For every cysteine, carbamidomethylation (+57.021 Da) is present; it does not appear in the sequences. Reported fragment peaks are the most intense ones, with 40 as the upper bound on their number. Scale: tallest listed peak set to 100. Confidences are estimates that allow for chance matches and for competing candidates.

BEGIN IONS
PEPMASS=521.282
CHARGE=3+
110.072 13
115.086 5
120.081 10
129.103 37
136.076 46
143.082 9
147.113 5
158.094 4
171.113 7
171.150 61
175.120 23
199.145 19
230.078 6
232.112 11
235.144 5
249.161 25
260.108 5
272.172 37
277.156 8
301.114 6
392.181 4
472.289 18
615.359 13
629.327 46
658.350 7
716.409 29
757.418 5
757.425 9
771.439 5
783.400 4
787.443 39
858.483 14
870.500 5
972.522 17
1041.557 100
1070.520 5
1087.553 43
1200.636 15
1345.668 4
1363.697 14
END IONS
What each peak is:
y1+ 175.12
y2+ 272.17
y5+ 615.36
y6+ 716.41
y7+ 787.44
y8+ 858.48
y9+ 972.52
y10+ 1087.55
y11+ 1200.64
y12+ 1363.70
b2+ 199.15
y1-NH3+ 158.09
y10-NH3+ 1070.52
a2+ 171.15
int. AA-CO 115.09
int. AA 143.08
int. DN 230.08
int. YL-CO 249.16
int. YL 277.16
int. DNA 301.11
int. YLD 392.18
imm Y 136.08
Sequence: VVYLDNAATSQKPR (0.99)
Monoisotopic mass: 1560.8260 Da; Bonds covered: 10 of 13; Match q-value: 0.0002; Observed mass: 1560.824 Da; Stretches of unproven order: S10-K12

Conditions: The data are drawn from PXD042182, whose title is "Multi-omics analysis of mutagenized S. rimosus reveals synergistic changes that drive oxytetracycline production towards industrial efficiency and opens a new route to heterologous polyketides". The biological material was derived from Streptomyces rimosus subsp. rimosus. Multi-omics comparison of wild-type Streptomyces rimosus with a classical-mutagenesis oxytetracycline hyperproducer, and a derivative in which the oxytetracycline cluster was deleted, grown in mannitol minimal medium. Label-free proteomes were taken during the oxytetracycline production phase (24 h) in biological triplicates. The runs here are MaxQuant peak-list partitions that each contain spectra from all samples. Conditions of this sample: material: cells. Protein digestion was performed with trypsin. Spectra were acquired on Q Exactive HF. Fragment m/z values are singly charged equivalents where a charge could be assigned, and as recorded otherwise.